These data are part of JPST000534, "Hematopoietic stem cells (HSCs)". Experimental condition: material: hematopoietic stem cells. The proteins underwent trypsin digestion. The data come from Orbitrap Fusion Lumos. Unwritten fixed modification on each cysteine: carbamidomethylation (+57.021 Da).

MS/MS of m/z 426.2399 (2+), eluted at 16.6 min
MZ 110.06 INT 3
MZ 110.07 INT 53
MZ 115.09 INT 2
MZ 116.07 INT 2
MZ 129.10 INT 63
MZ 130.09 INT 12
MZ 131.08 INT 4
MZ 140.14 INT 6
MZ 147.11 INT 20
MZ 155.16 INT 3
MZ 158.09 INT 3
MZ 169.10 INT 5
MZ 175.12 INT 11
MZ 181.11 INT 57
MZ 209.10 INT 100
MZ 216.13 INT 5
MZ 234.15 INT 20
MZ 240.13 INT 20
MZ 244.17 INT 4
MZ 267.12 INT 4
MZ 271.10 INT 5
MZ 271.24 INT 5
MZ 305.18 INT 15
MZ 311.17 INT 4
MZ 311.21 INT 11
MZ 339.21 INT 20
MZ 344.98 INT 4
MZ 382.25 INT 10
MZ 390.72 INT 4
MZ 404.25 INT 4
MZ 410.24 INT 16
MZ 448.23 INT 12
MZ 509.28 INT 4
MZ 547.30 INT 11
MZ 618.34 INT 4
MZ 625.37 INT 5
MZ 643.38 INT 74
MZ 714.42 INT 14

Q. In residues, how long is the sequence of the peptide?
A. 9 residues long.

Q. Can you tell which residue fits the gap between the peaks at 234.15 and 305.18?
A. The residue mass of alanine (A) is 71.04, which matches the gap of 71.03.

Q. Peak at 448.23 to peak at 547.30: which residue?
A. For a gap of 99.07, the match is valine (V), with residue mass 99.07.

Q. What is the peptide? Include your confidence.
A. HAPAAVASK
Certainty: 0.99
Lower-ranked matches: n/a

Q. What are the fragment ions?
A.
- 110.07: imm(H)
- 129.10: y1-18
- 130.09: y1-17
- 147.11: y1
- 169.10: AP internal
- 181.11: a2
- 209.10: b2
- 216.13: y2-18
- 234.15: y2
- 240.13: APA internal
- 305.18: y3
- 311.17: APAA internal
- 339.21: PAAV internal
- 404.25: y4
- 410.24: PAAVA internal
- 448.23: b5
- 547.30: b6
- 618.34: b7
- 625.37: y7-18
- 643.38: y7
- 714.42: y8

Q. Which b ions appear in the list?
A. b2, b5, b6 and b7.